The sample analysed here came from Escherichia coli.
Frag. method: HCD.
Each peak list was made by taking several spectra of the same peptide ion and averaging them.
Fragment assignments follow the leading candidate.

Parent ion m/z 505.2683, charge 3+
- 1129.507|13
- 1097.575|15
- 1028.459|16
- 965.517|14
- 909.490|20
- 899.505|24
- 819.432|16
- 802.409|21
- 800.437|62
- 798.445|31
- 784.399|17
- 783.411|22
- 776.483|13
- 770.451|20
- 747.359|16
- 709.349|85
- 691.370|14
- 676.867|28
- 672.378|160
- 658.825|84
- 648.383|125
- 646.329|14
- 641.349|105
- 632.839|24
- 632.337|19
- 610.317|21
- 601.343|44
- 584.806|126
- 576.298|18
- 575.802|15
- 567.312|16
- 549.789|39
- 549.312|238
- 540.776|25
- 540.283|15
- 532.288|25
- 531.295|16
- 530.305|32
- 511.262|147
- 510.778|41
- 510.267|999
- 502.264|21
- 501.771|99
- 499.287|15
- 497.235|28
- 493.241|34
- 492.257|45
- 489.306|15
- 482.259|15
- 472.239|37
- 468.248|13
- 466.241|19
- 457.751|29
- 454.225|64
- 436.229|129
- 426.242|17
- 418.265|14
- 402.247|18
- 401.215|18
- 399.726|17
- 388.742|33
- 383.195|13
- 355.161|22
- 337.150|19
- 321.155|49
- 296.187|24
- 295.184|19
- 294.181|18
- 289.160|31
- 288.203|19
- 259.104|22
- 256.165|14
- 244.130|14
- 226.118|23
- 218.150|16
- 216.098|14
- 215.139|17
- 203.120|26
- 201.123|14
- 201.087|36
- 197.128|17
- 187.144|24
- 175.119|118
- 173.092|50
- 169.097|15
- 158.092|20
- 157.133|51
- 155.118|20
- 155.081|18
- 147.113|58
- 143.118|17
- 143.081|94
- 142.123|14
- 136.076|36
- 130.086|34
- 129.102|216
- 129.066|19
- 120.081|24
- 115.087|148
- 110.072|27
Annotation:
115.087	a2+
143.081	b2+
158.092	y1-NH3+
175.119	y1+
256.165	b3+
288.203	y2+
402.247	y3+
530.305	y4+
601.343	y5+
672.378	y6+
783.411	y7-NH3+
800.437	y7+
899.505	y8+
Matches: {"AALANM[+43.0058]VQAAQNLR": "99%"}
Modifications: carbamylation on M6; Chemical formula: C62H108N22O20S; Matched intensity: 16%; Bonds covered: 10 of 13